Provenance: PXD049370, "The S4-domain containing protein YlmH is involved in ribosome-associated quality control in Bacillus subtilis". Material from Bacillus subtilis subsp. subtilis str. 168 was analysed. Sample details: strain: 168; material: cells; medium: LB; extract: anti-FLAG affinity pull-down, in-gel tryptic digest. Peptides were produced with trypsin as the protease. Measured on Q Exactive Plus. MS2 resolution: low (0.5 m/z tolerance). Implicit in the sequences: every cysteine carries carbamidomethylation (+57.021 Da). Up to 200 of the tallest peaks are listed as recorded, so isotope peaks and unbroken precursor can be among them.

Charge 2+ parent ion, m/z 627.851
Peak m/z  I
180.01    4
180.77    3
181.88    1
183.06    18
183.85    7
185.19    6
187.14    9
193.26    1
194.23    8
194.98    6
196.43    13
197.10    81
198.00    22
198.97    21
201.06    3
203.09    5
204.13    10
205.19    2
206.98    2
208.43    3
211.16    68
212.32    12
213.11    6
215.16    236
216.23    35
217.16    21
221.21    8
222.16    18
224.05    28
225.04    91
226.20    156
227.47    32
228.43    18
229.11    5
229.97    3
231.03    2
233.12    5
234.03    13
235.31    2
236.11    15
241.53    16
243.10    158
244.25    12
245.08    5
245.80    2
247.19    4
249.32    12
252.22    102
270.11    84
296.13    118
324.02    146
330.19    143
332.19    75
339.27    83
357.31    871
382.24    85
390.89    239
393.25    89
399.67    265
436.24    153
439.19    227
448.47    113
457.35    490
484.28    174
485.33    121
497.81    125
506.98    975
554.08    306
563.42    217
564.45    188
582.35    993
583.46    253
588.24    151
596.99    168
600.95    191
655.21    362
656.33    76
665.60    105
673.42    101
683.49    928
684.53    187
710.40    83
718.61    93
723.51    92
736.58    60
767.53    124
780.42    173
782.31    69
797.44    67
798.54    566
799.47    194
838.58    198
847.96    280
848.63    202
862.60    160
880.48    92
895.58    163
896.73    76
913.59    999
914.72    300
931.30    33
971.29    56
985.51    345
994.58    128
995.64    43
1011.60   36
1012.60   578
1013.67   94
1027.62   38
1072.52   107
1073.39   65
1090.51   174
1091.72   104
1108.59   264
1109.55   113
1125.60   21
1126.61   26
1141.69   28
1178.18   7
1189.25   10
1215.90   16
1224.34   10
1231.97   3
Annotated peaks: y3 +PLK at 357.31, y5 +PK at 582.35, y6 +T at 683.49, y7 +N(deam) at 798.54, y8 +D at 913.59, y9 +V at 1012.60, y9²⁺ at 506.98, y10 +L at 1125.60, y10²⁺ at 563.42, b2 +EL at 243.10, b6 at 673.42, b10 at 1108.59, y3-H2O at 339.27, y8-H2O at 895.58, y9-H2O at 994.58, b4-H2O at 439.19, b8-H2O at 880.48, a2 at 215.16, b4 or y8²⁺ at 457.35, y5+i at 583.46, y6+i at 684.53, y7+i at 799.47, y8-H2O+i at 896.73, y8+i at 914.72, y9+i at 1013.67, b10+i at 1109.55
Peptide candidates:
  ELVDN(deam)TPKPLK: firm
Elemental formula: C56H95N13O19; Calculated monoisotopic mass: 1253.6867 Da; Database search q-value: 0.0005; Protein match: Large ribosomal subunit protein bL12 (rplL, P02394); Organism: Bacillus subtilis; Observed mass: 1253.687 Da; Stretches of unproven order: P7-K8, P9-L10